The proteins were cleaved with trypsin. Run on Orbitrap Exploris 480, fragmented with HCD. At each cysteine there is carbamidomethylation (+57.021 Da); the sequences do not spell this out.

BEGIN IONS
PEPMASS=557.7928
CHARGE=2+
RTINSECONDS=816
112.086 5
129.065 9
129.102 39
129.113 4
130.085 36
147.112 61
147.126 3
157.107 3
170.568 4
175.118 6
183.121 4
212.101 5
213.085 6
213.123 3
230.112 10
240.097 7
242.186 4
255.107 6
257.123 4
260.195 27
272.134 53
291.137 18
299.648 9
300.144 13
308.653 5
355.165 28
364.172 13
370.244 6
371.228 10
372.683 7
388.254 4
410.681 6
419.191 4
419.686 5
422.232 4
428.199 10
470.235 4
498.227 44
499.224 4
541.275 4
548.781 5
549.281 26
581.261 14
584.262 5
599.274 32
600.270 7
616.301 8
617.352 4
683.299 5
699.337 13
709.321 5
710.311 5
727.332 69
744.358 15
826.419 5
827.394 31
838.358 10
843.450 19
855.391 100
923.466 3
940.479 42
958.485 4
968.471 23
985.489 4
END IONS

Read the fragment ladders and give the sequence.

The neutral mass calculated from the precursor m/z 557.7928 and charge 2+ is 1113.571 Da.

From the C-terminus, the y series, with water plus one proton (19.018) as its origin:
y1 147.112: +128.094 = K
y2 260.195: +113.083 = L/I
y3 388.254: +128.059 = Q
y5 617.352: +229.098 = a gap that fits Q + T (order open)
y7 843.450: +226.098 = a gap that fits E + P (order open)
y8 958.485: +115.035 = D
Gap from the last y ion to MH+: 156.09 = R

b series, read from the N-terminus, beginning at a proton (1.007):
b2 272.134: +271.127 = a gap that fits D + R (order open)
b4 498.227: +226.093 = a gap that fits E + P (order open)
b5 599.274: +101.047 = T
b6 727.332: +128.058 = Q
b7 855.391: +128.059 = Q
b8 968.471: +113.080 = L/I
Delta (MH+ - H2O - last b): 128.10 = K

That gives RD<gap 226.093>TQQLK; these steps do not settle the rest. Leu and Ile weigh the same, so both are written L.

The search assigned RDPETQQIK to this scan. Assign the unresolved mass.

PE weighs 226.095, for the gap of 226.093.
Its calculated mass is 1113.578 Da, and the precursor gives 1113.571.

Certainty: secure, 99%
Explained peaks:
112.086	R-17 immonium
129.102	y1-18
129.113	a1
130.085	y1-17
147.112	y1
212.101	internal TQ-18
213.085	internal DP
230.112	internal TQ
242.186	y2-18
255.107	b2-17
257.123	internal QQ
260.195	y2
272.134	b2
291.137	b5-18^2
300.144	b5^2
355.165	b6-18^2
364.172	b6^2
370.244	y3-18
371.228	y3-17
388.254	y3
419.191	b7-18^2
419.686	b7-17^2
422.232	y7^2
428.199	b7^2
470.235	a4
498.227	b4
549.281	prec-17^2
581.261	b5-18
584.262	internal PETQQ
599.274	b5
617.352	y5
699.337	a6
709.321	b6-18
710.311	b6-17
727.332	b6
826.419	y7-17
827.394	a7
838.358	b7-17
843.450	y7
855.391	b7
940.479	a8
958.485	y8
968.471	b8